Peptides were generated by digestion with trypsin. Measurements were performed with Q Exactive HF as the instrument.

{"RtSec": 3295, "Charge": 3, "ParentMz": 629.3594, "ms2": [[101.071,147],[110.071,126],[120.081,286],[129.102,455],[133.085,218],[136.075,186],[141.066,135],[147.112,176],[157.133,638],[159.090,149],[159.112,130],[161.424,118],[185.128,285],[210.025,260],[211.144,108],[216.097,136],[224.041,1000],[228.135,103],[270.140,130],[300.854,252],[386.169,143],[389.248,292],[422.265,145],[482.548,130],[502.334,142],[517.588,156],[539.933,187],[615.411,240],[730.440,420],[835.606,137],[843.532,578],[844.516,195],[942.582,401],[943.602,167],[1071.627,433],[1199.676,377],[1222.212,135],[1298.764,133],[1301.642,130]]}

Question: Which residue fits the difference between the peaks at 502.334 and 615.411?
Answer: The interval measures 113.077 and matches leucine or isoleucine (L/I), residue mass 113.084.

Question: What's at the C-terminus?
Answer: K (lysine).

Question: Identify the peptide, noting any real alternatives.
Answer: LANTTSVQEVLDLLGGKK [secure, 99%]

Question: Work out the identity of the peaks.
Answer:
147.112,y1
389.248,y4
502.334,y5
615.411,y6
730.440,y7
843.532,y8
422.265,y8^2
942.582,y9
1071.627,y10
1199.676,y11
1298.764,y12
185.128,b2
129.102,y1-H2O
157.133,a2
216.097,int. NT
101.071,imm Q

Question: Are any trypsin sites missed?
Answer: Yes: after K17 (1 in all).